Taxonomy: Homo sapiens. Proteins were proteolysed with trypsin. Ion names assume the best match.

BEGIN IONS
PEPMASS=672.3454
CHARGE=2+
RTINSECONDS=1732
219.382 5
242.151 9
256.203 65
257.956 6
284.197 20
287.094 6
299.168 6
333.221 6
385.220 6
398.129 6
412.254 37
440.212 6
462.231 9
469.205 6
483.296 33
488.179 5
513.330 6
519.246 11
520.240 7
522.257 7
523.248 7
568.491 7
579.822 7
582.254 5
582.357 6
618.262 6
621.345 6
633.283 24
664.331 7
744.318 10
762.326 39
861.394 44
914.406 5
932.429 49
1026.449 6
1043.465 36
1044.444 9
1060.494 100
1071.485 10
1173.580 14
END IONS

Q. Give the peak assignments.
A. 1060.49 y10, 256.20 a2, 932.43 y9, 861.39 y8, 762.33 y7, 412.25 b3, 1043.47 y10-NH3, 483.30 b4, 633.28 y6, 284.20 b2, 1173.58 y11, 519.25 y5, 744.32 y7-H2O, 242.15 internal LQ, 582.36 b5, 914.41 y9-H2O

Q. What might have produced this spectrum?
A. (cam)-LLQAVENGDAEK
Confidence: strong, 85%

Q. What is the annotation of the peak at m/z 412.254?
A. The annotation at m/z 412.254 is b3, which stands for the first 3 residues (LLQ), charge 1+.

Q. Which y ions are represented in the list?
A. y5, y6, y7, y8, y9, y10 and y11.

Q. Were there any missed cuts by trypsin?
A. Zero missed sites.